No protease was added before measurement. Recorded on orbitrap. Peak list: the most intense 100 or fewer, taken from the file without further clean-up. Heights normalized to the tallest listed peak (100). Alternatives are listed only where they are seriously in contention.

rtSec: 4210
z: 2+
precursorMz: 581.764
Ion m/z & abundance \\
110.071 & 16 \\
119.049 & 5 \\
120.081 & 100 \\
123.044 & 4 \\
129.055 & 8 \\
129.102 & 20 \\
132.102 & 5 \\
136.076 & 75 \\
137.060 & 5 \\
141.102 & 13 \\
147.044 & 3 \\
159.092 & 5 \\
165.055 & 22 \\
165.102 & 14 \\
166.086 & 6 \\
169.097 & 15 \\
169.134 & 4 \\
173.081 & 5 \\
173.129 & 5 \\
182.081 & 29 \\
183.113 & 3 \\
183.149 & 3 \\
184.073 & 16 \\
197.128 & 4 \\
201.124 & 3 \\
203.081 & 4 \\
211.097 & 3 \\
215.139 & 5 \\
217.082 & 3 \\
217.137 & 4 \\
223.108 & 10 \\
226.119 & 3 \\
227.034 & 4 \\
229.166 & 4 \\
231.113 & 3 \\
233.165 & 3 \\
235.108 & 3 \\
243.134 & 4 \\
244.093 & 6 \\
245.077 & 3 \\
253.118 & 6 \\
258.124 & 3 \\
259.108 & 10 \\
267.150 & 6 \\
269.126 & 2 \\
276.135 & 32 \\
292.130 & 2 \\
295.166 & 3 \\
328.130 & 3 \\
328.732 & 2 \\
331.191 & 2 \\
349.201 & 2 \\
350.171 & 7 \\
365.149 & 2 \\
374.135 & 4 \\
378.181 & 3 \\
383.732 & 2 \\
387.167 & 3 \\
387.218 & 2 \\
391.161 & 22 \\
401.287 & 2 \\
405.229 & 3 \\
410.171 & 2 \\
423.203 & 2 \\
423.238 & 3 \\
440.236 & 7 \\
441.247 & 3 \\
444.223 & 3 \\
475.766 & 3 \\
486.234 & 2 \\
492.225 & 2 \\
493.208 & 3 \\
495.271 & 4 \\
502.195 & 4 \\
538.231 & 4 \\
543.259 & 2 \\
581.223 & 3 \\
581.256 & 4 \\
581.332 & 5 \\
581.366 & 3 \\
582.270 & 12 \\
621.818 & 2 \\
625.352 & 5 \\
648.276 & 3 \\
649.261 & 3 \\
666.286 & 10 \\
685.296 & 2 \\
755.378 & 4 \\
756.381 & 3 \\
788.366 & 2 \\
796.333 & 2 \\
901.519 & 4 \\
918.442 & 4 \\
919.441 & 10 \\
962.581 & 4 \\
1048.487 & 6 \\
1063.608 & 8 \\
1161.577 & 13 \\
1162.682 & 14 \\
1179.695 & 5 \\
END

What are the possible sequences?
FQFQDFPAY
Certainty: near certain
Competing matches: n/a

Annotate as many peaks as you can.
182.081 is y1, 253.118 is y2, 350.171 is y3, 276.135 is b2, 423.203 is b3, 666.286 is b5, 235.108 is y2-H2O, 258.124 is b2-H2O, 259.108 is b2-NH3, 648.276 is b5-H2O, 649.261 is b5-NH3, 796.333 is b6-NH3, 391.161 is int FQD, 538.231 is int FQDF, 120.081 is immonium F, 136.076 is immonium Y

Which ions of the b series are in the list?
b2, b3 and b5.

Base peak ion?
That's immonium F at m/z 120.081, in other words the immonium ion of phenylalanine.